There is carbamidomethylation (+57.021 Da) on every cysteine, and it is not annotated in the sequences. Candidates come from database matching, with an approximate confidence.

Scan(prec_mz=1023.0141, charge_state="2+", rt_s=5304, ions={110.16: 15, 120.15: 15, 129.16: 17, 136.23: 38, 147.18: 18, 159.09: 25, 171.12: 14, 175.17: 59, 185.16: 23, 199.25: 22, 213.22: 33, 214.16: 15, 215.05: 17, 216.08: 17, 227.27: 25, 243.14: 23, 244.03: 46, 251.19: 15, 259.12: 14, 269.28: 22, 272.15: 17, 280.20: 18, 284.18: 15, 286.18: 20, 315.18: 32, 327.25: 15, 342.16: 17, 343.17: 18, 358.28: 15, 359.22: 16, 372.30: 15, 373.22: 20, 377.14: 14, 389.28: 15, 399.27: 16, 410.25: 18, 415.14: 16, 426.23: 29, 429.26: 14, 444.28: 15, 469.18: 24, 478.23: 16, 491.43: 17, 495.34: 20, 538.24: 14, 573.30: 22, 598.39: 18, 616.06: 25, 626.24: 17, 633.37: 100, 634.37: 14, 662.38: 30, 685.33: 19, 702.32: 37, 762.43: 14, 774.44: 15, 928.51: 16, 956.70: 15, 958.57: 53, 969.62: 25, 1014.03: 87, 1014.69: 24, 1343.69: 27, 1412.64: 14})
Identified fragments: 120.15 -> imm F, 175.17 -> y1, 259.12 -> y2-NH3, 286.18 -> b2, 372.30 -> y3-NH3, 389.28 -> y3, 415.14 -> b3, 573.30 -> b5, 633.37 -> y5, 634.37 -> y5 isotope, 685.33 -> b6-NH3, 702.32 -> b6, 762.43 -> y6, 928.51 -> b8, 958.57 -> y16 2+, 1014.03 -> parent-H2O 2+, 1343.69 -> y11, 1412.64 -> b12
Top hit: ERESAEPEELIEPFLTR (high, 99%)
Matched intensity: 37% | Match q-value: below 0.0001 | Measured neutral mass: 2044.014 Da | Stretches of unproven order: S4-A5, P7-E8, E9-I11, P13-F14, L15-T16

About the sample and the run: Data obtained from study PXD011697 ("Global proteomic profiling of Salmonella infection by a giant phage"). Sample organism: Salmonella phage SPN3US. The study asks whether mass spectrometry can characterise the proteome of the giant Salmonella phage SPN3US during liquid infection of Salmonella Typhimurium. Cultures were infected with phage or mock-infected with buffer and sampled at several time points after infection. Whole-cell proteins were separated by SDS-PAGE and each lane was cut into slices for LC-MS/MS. Conditions of this sample: material: cells; medium: M9CA medium with glucose. Protease used: trypsin. The mass spectrometer was Orbitrap Fusion Lumos. Fragments were measured at unit resolution, so match them within 0.5 m/z.